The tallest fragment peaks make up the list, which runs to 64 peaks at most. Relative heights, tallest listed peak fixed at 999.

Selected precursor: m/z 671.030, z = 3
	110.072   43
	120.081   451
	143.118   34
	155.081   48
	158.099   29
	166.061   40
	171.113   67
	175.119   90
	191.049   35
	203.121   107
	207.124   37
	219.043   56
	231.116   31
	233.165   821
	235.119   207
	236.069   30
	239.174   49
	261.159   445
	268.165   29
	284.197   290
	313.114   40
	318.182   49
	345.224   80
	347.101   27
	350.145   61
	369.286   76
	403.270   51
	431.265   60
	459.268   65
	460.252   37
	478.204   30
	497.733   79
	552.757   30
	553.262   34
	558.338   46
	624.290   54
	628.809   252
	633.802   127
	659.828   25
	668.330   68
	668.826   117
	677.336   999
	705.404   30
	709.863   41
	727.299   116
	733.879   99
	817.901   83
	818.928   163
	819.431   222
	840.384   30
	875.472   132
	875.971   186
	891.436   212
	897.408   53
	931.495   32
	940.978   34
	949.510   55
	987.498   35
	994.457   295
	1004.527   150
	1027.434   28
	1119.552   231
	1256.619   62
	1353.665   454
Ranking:
1) IFIGLIPHDQGNFVNGIR at M+1 [fairly high, 90%]
Modifications: none
Elemental formula: C93H144N26O24
Explained intensity: 76%
Protein's organism: Homo sapiens
Neutral mass: 2010.068 Da (M+1 peak)
Peaks accounted for:
| m/z | ion |
|---|---|
| 175.119 | y1 |
| 345.224 | y3 |
| 459.268 | y4 |
| 558.338 | y5 |
| 705.404 | y6 |
| 1004.527 | y9 |
| 1119.552 | y10 |
| 1256.619 | y11 |
| 628.809 | y11^2 |
| 1353.665 | y12 |
| 677.336 | y12^2 |
| 733.879 | y13^2 |
| 818.928 | y15^2 |
| 875.472 | y16^2 |
| 261.159 | b2 |
| 431.265 | b4 |
| 987.498 | y9-NH3 |
| 668.330 | y12-H2O^2 |
| 668.826 | y12-NH3^2 |
| 233.165 | a2 |
| 403.270 | a4 |
| 143.118 | int. IG-CO |
| 171.113 | int. IG |
| 207.124 | int. PH-CO |
| 235.119 | int. PH |
| 284.197 | int. IGL |
| 318.182 | int. FIG |
| 350.145 | int. PHD |
| 478.204 | int. PHDQ |
| 110.072 | immonium H |
| 120.081 | immonium F |
| 819.431 | y15^2+i |
| 875.971 | y16^2+i |

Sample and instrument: The sample comes from Homo sapiens. Digestion protease: trypsin. Fragmentation by HCD.